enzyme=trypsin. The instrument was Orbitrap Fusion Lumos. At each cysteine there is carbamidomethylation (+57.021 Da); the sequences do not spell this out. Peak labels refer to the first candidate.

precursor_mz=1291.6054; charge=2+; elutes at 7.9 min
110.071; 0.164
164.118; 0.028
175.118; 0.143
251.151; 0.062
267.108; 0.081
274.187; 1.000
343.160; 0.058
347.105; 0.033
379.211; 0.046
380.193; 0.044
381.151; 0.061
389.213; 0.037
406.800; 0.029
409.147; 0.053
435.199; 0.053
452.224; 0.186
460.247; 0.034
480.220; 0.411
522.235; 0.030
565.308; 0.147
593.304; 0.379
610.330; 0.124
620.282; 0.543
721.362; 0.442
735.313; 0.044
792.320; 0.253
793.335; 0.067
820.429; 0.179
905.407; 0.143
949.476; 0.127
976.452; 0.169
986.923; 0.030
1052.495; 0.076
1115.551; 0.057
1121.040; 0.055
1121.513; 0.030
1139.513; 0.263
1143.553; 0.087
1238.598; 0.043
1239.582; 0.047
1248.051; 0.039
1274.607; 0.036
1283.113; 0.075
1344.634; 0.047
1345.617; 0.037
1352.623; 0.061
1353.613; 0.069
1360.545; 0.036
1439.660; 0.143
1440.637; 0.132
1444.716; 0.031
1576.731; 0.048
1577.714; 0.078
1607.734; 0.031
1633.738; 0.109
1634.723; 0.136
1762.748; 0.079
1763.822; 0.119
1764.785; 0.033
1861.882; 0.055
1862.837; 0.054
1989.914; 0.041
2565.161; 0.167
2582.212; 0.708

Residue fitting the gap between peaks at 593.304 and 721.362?
Between the peaks lies a gap of 128.058, matching glutamine (Q), for which the residue mass is 128.059.

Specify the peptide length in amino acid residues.
It contains 23 residues.

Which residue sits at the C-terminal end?
That is arginine (R).

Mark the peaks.
110.071 (imm(H)) | 175.118 (y1) | 251.151 (internal HL) | 267.108 (internal EH) | 274.187 (y2) | 343.160 (b3) | 379.211 (internal HLQ) | 380.193 (internal EHL) | 381.151 (internal NEH) | 389.213 (y3) | 452.224 (a4) | 460.247 (y4) | 480.220 (b4) | 565.308 (a5) | 593.304 (b5) | 620.282 (y5) | 721.362 (b6) | 735.313 (y6) | 792.320 (y7) | 820.429 (b7) | 905.407 (y8) | 949.476 (b8) | 976.452 (y9) | 1115.551 (a10) | 1121.513 (y10-H2O) | 1139.513 (y10) | 1143.553 (b10) | 1238.598 (y11) | 1344.634 (b12) | 1352.623 (y12) | 1439.660 (y13) | 1576.731 (y14) | 1633.738 (y15) | 1989.914 (y18) | 2582.212 (precursor)

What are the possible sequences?
1. VNEHLQVEGHSNVYAIGDCADVR, almost certain, 99%

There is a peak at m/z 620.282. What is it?
m/z 620.282 is y5: the last 5 residues (CADVR), charge 1+.

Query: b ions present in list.
b3, b4, b5, b6, b7, b8, b10 and b12.